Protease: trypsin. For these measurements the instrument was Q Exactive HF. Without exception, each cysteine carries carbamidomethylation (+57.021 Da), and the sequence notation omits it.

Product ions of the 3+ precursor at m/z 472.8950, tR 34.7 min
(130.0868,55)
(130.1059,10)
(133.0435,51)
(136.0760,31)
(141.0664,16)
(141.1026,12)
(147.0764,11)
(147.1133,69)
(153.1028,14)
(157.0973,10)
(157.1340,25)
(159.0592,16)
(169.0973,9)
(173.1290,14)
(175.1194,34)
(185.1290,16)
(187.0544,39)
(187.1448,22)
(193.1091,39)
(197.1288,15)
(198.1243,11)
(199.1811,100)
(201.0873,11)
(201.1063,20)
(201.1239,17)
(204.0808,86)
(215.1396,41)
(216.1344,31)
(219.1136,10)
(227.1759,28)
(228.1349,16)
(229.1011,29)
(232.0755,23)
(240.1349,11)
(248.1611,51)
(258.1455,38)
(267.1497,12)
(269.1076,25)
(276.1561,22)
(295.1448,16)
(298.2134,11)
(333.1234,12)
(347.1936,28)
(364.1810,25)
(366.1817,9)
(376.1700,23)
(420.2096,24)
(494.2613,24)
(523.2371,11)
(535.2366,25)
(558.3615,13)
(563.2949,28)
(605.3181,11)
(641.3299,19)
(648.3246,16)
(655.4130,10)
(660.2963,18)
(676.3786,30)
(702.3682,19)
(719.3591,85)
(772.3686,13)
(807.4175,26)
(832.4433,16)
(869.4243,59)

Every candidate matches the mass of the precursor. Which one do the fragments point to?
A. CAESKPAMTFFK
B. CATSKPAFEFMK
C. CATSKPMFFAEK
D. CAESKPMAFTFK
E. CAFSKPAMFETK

Choice C (CATSKPMFFAEK). The counts of b and y ions that match are 2 for A, 5 for B, 9 for C, 2 for D and 3 for E.

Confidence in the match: very high
Assignments: 130.0868 -> y1-NH3, 133.0435 -> a1, 147.1133 -> y1, 204.0808 -> a2, 232.0755 -> b2, 258.1455 -> y2-H2O, 276.1561 -> y2, 333.1234 -> b3, 347.1936 -> y3, 366.1817 -> internal FFA, 376.1700 -> internal PMF, 494.2613 -> y4, 523.2371 -> internal PMFF, 641.3299 -> y5, 772.3686 -> y6, 869.4243 -> y7